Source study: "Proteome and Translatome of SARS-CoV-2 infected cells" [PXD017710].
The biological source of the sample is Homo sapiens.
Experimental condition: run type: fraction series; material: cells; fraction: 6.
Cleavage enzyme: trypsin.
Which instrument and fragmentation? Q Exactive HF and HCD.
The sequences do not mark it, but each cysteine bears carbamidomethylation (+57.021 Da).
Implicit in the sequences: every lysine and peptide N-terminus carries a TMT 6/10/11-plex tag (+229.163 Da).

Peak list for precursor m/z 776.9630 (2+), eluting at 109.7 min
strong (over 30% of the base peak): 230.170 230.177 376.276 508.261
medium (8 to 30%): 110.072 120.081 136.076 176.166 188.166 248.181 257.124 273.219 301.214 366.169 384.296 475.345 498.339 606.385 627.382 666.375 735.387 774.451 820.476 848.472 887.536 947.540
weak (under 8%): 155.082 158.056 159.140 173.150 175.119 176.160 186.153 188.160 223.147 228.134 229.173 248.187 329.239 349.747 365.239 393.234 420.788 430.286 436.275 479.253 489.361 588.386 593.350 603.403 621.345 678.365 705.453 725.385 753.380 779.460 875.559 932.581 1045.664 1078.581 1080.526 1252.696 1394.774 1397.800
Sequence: YDLGGLVMVK (0.99)
Modifications: only the fixed ones
Calculated monoisotopic mass: 1551.9100 Da
Precursor error: +0.9 ppm
Share of listed intensity explained: 41%
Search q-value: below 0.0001
Protein: Nicotinate-nucleotide pyrophosphorylase [carboxylating] (QPRT, Q15274)
Location: 162-171
Species: Homo sapiens
Identified fragments:
Y immonium 136.076
int(LGG) 228.134
tag ion 230.170
a1+ 365.239
y1+ 376.276
b1+ 393.234
y2+ 475.345
b2+ 508.261
a3+ 593.350
y3+ 606.385
b3+ 621.345
b4+ 678.365
y4+ 705.453
b5+ 735.387
a6+ 820.476
b6+ 848.472
y6+ 875.559
y7+ 932.581
b7+ 947.540
y8+ 1045.664
b8+ 1078.581